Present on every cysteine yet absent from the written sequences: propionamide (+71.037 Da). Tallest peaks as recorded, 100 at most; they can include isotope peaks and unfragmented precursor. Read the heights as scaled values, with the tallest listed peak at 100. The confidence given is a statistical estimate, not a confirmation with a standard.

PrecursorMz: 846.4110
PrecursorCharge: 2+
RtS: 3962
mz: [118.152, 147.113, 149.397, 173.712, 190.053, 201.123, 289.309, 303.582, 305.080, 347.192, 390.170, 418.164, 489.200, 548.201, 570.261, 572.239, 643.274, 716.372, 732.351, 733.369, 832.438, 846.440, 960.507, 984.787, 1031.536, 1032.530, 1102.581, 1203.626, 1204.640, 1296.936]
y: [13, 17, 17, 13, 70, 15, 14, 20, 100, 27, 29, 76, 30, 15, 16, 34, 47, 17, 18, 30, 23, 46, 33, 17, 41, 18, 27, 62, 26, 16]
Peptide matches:
- [Acetyl]-M[Oxidation]DLATAAQVSEAVAEK (99%)
PTMs: acetylation on the N-terminus and oxidation on M1; Formula: C70H118N18O28S; Monoisotopic mass: 1690.8084 Da; Precursor error: -0.5 ppm; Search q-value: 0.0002; Protein: StAR-related lipid transfer protein 5 (STARD5, A1A4M6); Position in protein: 1-16; Taxon: Bos taurus; Neutral mass: 1690.807 Da
Explained peaks: 147.113 y1, 190.053 b1, 305.080 b2, 347.192 y3, 390.170 a3, 418.164 b3, 489.200 b4, 572.239 b5-18, 643.274 b6-18, 733.369 y7, 832.438 y8, 960.507 y9, 1031.536 y10, 1032.530 y10+i, 1102.581 y11, 1203.626 y12

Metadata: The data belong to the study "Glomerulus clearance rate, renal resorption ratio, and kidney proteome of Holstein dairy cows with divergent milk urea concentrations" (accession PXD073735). The analysed material came from Bos taurus. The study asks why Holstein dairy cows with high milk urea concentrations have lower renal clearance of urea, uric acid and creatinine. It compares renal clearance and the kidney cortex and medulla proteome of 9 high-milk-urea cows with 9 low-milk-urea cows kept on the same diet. Kidney cortex and medulla powder was lysed, separated by SDS-PAGE, and each lane cut into 10 slices for in-gel trypsin digestion. Peptides were run on EASY-nLC 1200 C18 nanoLC with a Q Exactive HF Orbitrap; slice data merged per animal. The sample: strain: German Holstein; material: kidney cortex and medulla; medium: total mixed ration, 15% crude protein. Protein cleavage by trypsin. Measurements were performed with Q Exactive HF as the instrument.